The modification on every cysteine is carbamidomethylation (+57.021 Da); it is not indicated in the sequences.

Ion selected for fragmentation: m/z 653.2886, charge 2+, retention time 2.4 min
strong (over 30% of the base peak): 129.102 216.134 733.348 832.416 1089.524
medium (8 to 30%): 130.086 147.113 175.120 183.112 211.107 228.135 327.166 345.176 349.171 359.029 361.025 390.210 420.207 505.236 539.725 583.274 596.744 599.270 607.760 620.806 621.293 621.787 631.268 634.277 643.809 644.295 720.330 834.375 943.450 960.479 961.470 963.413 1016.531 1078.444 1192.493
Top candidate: LNDENHYASDK - 99%
Modifications: none; Precursor error: -0.5 ppm; Source protein: Spectrin beta chain, non-erythrocytic 1 (SPTBN1, A0A2B4S1Q1); Taxon: Stylophora pistillata; Measured neutral mass: 1304.563 Da; Order not fixed by the main ion series: S9-D10
Marked peaks: y1-H2O (129.102); y1-NH3 (130.086); y1 (147.113); b2-NH3 (211.107); b2 (228.135); y3 (349.171); y4 (420.207); y9²⁺ (539.725); y5 (583.274); y10²⁺ (596.744); y6 (720.330); y7 (834.375); y8 (963.413); y9 (1078.444); y10 (1192.493)

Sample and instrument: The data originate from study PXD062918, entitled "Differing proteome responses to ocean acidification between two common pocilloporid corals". organism=Stylophora pistillata. Conditions of this sample: material: whole body tissue; treatment: seawater pCO2 ~480 ppm (control); time: 62 days; medium: seawater at 28 C; method: Q Exactive HF, label-free. Proteolysis was carried out with trypsin. Spectra were acquired by HCD fragmentation.